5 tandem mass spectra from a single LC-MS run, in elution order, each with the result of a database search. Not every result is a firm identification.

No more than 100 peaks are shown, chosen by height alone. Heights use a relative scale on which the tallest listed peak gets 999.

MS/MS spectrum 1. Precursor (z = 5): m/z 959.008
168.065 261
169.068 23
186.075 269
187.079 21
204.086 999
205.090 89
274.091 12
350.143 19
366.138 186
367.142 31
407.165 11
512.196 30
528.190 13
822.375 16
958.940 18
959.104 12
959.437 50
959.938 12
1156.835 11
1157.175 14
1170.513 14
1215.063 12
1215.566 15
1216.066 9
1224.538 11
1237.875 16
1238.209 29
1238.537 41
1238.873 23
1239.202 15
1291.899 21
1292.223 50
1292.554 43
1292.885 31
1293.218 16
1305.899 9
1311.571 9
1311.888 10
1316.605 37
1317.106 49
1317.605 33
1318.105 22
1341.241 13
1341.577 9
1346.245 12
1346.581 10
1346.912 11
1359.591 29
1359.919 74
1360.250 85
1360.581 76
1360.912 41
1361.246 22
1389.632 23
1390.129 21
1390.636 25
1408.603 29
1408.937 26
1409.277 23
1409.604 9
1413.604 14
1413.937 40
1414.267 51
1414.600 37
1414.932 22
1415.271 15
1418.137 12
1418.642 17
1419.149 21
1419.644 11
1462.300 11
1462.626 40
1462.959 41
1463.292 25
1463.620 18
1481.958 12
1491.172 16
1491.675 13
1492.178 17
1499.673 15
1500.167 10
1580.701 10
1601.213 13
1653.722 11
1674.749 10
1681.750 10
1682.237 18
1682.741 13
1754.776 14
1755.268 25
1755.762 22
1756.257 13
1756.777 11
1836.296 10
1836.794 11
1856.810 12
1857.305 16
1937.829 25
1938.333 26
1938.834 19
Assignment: unassigned
Neutral mass: 4790.004 Da

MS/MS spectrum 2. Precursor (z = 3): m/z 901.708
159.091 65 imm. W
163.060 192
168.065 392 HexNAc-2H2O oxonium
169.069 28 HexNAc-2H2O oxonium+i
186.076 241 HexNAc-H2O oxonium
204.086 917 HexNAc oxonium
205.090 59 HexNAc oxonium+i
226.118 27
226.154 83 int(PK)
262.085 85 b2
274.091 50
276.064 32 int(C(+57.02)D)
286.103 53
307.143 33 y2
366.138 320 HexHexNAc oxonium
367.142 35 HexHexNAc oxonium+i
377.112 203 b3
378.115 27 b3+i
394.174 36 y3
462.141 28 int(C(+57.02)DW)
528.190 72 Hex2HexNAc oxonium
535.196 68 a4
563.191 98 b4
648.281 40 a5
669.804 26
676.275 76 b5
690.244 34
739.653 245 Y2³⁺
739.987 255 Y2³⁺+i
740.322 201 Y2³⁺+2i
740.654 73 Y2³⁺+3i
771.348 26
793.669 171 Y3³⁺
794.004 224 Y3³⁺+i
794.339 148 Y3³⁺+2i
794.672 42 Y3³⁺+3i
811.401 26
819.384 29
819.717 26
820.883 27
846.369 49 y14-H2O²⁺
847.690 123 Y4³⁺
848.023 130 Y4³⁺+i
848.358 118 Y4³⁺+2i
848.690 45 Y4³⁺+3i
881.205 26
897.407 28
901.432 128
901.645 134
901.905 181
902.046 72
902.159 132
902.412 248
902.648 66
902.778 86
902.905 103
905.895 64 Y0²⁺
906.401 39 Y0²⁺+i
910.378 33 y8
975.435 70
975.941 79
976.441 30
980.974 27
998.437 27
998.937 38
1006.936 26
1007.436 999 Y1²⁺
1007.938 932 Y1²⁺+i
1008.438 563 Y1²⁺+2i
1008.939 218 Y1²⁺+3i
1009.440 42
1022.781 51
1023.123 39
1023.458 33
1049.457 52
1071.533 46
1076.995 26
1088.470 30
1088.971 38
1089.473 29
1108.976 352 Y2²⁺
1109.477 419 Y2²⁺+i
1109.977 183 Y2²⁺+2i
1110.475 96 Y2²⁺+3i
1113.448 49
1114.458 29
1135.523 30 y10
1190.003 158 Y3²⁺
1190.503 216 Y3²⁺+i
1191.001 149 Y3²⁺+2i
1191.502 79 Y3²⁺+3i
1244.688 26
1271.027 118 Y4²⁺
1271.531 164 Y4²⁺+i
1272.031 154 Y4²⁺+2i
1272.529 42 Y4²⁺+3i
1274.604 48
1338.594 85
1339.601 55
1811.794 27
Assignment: TC(+57.02)DWLPKPNM(+15.99)SASC(+57.02)K plus an N-glycan near 892 Da; its composition is open - highly likely
Neutral mass: 2702.102 Da

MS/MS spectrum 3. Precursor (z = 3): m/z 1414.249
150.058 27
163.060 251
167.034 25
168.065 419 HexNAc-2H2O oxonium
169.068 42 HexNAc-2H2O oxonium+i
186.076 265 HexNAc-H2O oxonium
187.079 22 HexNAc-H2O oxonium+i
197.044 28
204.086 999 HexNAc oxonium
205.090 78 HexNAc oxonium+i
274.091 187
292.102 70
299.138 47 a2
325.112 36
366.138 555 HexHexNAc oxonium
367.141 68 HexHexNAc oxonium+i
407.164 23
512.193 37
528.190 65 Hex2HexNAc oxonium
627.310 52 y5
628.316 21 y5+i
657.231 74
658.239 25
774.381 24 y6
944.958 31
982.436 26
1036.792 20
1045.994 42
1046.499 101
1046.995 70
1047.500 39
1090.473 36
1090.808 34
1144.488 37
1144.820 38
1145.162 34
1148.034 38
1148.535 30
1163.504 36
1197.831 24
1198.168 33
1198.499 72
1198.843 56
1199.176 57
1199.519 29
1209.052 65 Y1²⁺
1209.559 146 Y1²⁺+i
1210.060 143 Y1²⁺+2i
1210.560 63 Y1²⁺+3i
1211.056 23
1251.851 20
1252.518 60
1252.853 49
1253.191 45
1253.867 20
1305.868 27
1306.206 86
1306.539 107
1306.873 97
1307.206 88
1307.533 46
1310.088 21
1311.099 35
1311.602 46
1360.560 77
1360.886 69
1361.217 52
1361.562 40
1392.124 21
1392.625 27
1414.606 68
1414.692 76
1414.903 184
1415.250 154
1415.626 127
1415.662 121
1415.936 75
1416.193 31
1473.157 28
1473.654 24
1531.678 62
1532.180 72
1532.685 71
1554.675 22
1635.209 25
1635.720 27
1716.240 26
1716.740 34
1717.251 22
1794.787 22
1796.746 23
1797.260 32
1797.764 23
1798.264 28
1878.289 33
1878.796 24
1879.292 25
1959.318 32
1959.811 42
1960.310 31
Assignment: YYPPNGTFSLHYFPYYGK with an N-glycan of about 2027 Da, composition not settled - highly likely
Neutral mass: 4239.725 Da

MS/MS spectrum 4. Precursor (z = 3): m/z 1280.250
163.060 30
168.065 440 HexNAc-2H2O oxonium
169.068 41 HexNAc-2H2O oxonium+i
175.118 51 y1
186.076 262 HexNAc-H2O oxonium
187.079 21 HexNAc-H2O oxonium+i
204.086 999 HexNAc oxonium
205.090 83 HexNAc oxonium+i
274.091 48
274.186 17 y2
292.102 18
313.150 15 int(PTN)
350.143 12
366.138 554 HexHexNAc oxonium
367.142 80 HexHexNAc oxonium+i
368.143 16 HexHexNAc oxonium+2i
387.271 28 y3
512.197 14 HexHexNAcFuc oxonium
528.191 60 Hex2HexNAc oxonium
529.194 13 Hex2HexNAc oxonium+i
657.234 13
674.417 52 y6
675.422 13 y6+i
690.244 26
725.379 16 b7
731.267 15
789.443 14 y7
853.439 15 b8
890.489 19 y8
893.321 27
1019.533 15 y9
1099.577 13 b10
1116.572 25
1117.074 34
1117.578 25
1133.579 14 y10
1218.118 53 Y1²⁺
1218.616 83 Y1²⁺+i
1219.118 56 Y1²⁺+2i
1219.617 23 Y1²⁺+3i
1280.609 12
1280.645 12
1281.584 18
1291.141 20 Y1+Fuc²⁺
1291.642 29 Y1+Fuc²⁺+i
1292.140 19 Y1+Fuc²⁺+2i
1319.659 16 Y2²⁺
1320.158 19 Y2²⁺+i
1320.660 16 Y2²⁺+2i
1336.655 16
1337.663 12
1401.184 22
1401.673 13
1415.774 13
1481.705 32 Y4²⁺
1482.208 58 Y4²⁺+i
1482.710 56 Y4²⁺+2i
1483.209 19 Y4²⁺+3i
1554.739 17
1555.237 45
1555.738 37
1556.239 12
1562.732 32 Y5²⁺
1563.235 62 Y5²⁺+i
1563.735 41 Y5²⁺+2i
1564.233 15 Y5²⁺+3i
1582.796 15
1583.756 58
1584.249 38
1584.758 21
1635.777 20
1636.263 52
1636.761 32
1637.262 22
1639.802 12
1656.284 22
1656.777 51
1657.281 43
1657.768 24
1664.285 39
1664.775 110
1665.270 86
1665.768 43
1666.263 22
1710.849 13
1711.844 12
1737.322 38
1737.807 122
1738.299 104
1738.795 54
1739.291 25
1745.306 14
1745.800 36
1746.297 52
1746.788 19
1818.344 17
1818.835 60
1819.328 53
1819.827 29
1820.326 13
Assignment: LDAPTNLQFVNETDSTVLVR with an N-glycan of about 1607 Da, composition not settled - highly likely
Neutral mass: 3837.728 Da

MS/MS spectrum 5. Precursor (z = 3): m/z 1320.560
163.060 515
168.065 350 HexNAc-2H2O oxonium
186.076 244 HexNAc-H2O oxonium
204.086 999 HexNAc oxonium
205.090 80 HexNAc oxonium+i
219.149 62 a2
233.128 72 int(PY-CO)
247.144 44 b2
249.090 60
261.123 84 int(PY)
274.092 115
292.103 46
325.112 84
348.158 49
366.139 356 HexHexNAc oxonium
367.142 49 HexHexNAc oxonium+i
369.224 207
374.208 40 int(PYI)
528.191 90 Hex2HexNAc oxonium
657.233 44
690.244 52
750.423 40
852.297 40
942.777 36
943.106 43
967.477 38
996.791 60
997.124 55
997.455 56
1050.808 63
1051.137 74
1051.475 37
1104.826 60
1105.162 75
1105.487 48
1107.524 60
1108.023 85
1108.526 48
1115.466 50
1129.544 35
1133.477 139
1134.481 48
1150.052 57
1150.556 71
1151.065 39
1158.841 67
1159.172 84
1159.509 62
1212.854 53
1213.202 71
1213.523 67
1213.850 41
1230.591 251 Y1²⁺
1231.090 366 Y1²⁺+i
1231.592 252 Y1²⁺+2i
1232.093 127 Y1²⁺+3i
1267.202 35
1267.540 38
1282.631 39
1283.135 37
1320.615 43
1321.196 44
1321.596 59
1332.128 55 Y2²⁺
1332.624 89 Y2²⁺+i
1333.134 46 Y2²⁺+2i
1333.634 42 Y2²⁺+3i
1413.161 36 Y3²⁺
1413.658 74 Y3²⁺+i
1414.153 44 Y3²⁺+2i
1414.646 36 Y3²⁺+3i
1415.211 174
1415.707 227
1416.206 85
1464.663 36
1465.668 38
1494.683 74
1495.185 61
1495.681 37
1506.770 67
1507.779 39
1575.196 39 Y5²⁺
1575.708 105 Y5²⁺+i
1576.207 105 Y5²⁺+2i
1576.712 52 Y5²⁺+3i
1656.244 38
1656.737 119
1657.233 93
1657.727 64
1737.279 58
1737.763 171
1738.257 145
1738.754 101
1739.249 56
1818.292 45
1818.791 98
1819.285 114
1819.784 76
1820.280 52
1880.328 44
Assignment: VFPYISVMVNNGSLSYDHSK carrying about 1703 Da of N-glycan of unsettled composition - highly likely
Neutral mass: 3958.658 Da

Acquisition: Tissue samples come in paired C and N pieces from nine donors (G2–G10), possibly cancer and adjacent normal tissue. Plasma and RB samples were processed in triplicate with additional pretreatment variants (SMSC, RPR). Proteolysis: trypsin. Fragmentation | HCD.